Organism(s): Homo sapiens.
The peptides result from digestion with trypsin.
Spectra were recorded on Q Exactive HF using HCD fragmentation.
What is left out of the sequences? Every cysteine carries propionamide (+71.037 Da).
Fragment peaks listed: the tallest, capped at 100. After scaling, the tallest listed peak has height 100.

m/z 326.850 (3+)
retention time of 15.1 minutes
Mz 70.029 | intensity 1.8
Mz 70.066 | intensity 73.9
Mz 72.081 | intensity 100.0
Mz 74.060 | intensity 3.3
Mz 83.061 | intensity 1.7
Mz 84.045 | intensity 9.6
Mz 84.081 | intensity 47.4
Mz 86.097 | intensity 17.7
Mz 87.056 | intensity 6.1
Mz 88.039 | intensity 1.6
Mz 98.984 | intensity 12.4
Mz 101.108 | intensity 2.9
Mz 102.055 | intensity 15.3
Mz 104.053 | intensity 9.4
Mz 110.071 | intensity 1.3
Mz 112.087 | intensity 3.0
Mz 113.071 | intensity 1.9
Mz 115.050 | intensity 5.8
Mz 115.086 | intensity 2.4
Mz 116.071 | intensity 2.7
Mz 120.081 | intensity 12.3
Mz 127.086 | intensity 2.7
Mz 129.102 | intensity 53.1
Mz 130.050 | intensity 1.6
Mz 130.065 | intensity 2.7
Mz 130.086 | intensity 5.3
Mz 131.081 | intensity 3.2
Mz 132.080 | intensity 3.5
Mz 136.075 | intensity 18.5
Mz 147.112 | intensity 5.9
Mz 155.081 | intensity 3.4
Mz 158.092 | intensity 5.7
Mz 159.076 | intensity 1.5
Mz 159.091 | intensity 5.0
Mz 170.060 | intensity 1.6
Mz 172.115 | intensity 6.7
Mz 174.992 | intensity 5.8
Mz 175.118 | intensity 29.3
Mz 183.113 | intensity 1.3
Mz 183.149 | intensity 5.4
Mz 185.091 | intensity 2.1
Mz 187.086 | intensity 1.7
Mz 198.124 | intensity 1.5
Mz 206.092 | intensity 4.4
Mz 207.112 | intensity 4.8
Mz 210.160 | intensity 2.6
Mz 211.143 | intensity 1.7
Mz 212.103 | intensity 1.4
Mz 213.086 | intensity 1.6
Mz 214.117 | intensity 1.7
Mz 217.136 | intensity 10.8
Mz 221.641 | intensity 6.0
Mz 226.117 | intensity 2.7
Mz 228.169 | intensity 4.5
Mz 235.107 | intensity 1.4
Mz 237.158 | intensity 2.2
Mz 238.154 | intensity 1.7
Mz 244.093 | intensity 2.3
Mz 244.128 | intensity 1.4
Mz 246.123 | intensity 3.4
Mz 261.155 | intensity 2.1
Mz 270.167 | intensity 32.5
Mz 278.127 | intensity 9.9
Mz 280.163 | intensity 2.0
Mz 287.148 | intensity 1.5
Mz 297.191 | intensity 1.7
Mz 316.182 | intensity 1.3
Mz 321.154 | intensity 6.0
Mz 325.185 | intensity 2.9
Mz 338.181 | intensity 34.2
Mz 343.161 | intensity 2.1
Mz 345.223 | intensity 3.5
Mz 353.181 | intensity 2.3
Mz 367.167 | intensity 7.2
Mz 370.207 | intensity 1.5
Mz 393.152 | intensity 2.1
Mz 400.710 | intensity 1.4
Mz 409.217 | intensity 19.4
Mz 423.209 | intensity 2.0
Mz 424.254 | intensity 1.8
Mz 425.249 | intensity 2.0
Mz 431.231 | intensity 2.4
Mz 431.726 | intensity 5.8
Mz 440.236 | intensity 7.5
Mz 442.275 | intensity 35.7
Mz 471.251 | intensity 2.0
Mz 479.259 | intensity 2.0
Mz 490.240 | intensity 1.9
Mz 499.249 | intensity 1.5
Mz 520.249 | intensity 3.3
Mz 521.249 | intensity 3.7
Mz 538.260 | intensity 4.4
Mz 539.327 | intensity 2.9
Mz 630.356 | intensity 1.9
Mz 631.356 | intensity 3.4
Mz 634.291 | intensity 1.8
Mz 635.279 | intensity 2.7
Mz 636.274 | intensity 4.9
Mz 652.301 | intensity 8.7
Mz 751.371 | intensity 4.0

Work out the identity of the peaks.
y1 (175.12) | y2 (338.18) | y3 (409.22) | y4 (538.26) | y5 (652.30) | y6 (751.37) | y7^2+ (440.24) | b2 (228.17) | y1-17 (158.09) | y2-17 (321.15) | y4-18 (520.25) | y5-18 (634.29) | y5-17 (635.28) | y7-18^2+ (431.23) | y7-17^2+ (431.73) | b2-18 (210.16) | b2-17 (211.14) | b4-17 (424.25) | internal VNE (343.16) | internal KVNE (471.25) | V immonium (72.08) | E-18 immonium (84.05) | K-17 immonium (84.08) | N immonium (87.06) | K immonium (101.11) | E immonium (102.06) | R-17 immonium (112.09) | Y immonium (136.08)

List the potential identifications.
VKVNEAYR
Probability: 99%

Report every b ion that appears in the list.
b2.

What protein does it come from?
Brevican core protein (BCAN, Q96GW7), residues 98 to 105.